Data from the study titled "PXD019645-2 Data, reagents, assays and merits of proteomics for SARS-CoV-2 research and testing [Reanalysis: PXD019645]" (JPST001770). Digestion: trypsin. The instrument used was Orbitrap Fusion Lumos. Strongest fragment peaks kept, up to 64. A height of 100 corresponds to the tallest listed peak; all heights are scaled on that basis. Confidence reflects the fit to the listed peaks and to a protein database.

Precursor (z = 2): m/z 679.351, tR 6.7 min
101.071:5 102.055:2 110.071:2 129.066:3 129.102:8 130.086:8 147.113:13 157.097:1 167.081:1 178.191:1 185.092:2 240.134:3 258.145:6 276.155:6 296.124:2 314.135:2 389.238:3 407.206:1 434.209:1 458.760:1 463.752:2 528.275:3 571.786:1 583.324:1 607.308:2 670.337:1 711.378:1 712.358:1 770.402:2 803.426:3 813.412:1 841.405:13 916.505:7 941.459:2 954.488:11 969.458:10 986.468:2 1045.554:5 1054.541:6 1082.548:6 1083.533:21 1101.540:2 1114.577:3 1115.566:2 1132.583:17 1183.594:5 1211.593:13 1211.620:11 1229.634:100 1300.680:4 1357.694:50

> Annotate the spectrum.
mz,ion
147.113,y1 +K
276.155,y2 +E
389.238,y3 +L
803.426,y6 +REE
916.505,y7 +I
458.760,y7²⁺
1045.554,y8 +E
1132.583,y9 +S
1229.634,y10 +P
1300.680,y11 +A
129.066,b2 +GA
711.378,b7
969.458,b9 +EE
1082.548,b10 +L
1211.593,b11 +E
129.102,y1-H2O
130.086,y1-NH3
258.145,y2-H2O
1114.577,y9-H2O
1115.566,y9-NH3
1211.620,y10-H2O
101.071,a2
1183.594,a11
670.337,precursor-H2O²⁺
1357.694,precursor
157.097,int PS-CO
167.081,int PS-H2O
185.092,int PS
296.124,int PSE-H2O
314.135,int PSE
528.275,int EIRE
712.358,int PSEIRE
102.055,imm. E

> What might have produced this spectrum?
GAPSEIREELEK
Posterior probability: 99%
Next best: none found

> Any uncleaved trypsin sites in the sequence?
The chain stayed uncut after R7, which makes 1.

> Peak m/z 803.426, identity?
Peak m/z 803.426 -> y6: the last 6 residues (REELEK), charge 1+.

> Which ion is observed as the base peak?
m/z 1229.634, ion y10, the last 10 residues (PSEIREELEK), charge 1+.